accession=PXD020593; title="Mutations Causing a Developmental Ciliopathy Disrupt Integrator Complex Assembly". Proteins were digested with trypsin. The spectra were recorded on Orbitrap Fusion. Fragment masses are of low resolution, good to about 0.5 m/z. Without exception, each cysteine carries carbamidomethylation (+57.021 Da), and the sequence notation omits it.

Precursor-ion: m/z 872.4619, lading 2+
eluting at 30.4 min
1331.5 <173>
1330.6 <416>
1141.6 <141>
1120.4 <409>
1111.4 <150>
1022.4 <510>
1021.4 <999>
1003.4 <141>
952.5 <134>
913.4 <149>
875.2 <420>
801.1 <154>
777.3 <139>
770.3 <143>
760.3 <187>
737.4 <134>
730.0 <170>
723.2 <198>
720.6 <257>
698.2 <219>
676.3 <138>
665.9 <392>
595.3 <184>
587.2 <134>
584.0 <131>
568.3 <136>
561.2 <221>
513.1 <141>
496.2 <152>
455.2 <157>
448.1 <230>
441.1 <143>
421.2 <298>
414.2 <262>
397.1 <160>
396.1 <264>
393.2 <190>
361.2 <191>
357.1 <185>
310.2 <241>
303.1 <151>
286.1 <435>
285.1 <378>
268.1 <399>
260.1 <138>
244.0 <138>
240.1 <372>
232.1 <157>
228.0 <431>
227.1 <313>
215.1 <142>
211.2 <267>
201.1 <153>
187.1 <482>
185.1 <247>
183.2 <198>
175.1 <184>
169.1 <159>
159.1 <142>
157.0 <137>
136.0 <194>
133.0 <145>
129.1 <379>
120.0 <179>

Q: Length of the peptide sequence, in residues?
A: Its length is 16 residues.

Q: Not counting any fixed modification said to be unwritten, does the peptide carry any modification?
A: No, there is none to report.

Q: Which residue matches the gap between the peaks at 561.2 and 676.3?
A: gap=115.1; residue=aspartate (D); residue mass=115.0

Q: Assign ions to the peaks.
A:
| m/z | ion |
|---|---|
| 120.0 | imm(F) |
| 129.1 | y1-H2O |
| 159.1 | a2 |
| 187.1 | b2 |
| 244.0 | y2-H2O |
| 268.1 | b3-H2O |
| 286.1 | b3 |
| 361.2 | y3 |
| 396.1 | b4-H2O |
| 414.2 | b4 |
| 448.1 | y4 |
| 561.2 | y5 |
| 665.9 | y12^2 |
| 676.3 | y6 |
| 723.2 | b7 |
| 730.0 | y13^2 |
| 760.3 | y7-NH3 |
| 777.3 | y7 |
| 1003.4 | y9-H2O |
| 1021.4 | y9 |
| 1022.4 | y9 13C |
| 1120.4 | y10 |
| 1330.6 | y12 |
| 1331.5 | y12 13C |

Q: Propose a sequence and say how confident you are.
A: EGVQPLVFPTDLSVDK
How sure: 0.99

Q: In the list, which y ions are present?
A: y3, y4, y5, y6, y7, y9, y10, y12 and y13.

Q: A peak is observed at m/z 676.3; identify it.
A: At m/z 676.3: y6, corresponding to the last 6 residues (DLSVDK), charge 1+.

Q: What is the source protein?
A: Longitudinals lacking protein, isoforms A/B/D/L (lola, Q7KQZ4, Drosophila melanogaster), residues 482 to 497.

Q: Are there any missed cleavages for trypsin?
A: None present.